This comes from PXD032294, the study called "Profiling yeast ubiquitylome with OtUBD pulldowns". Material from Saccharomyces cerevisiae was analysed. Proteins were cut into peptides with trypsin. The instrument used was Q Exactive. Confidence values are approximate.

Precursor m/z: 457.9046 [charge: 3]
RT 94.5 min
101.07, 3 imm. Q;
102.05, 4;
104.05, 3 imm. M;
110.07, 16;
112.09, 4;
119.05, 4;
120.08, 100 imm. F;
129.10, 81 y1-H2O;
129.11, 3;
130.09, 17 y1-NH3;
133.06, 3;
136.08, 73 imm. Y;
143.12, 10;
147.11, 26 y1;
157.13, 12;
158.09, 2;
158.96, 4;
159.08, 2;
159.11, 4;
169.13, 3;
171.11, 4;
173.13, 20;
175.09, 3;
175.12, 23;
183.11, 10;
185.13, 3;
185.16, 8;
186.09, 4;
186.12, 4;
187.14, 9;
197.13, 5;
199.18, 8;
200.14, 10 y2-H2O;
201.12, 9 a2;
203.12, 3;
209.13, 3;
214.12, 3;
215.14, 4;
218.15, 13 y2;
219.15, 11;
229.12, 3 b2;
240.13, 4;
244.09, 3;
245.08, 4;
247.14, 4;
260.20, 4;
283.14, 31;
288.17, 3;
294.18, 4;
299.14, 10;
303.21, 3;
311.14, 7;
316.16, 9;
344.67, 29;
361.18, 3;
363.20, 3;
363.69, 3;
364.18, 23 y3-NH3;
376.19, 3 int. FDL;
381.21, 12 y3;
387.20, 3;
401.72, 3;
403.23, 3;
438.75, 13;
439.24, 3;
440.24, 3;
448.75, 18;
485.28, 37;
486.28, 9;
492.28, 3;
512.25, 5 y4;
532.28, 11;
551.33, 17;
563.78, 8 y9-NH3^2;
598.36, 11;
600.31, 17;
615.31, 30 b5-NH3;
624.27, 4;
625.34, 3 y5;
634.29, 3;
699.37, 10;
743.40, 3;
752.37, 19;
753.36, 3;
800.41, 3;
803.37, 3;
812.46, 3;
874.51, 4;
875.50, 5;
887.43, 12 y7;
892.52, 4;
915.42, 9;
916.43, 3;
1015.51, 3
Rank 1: IDQKFDLMYAK (prob. 0.99)
Chemical formula: C63H98N14O18S
Calculated mass: 1370.6904 Da
Precursor error: +1.1 ppm
Intensity explained: 44%
Cleavages seen: 7 of 10
Source protein: Tubulin alpha-3 chain (TUB3, P09734)
Observed mass: 1370.692 Da